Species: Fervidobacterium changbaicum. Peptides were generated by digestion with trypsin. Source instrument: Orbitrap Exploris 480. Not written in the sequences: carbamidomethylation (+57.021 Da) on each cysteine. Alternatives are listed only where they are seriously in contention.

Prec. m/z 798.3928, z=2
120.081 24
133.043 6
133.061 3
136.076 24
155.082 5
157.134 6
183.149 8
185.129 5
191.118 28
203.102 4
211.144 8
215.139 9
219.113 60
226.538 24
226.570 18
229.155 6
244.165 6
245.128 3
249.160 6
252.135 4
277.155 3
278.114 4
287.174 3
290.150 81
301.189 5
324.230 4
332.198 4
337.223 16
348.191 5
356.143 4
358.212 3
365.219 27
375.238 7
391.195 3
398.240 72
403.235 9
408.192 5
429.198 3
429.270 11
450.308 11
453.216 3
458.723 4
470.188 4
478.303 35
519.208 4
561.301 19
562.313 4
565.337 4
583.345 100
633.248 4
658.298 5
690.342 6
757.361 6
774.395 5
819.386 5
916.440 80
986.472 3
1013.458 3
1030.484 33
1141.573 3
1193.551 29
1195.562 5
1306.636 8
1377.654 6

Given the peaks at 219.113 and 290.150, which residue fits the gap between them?
The residue mass of alanine (A) is 71.037, which matches the gap of 71.037.

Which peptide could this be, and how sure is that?
AFALYNPEEYPGPK - 99%

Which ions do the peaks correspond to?
imm. F 120.081
imm. Y 136.076
PG internal 155.082
AL-CO internal 157.134
AL internal 185.129
a2 191.118
b2 219.113
y2 244.165
LY-CO internal 249.160
PGP internal 252.135
LY internal 277.155
YN internal 278.114
b3 290.150
y3 301.189
FAL internal 332.198
ALY internal 348.191
PEE internal 356.143
a4 375.238
LYN internal 391.195
y4 398.240
b4 403.235
y8 2+ 458.723
NPEE internal 470.188
PEEY internal 519.208
y5 561.301
y6 690.342
y7 819.386
y8 916.440
y9-NH3 1013.458
y9 1030.484
y10 1193.551
y11 1306.636
y12 1377.654

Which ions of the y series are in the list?
y2, y3, y4, y5, y6, y7, y8, y9, y10, y11 and y12.

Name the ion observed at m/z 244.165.
The ion observed at m/z 244.165 is y2. It represents the last 2 residues (PK), charge 1+.

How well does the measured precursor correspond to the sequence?
A theoretical m/z of 798.3907 puts the error at +2.7 ppm.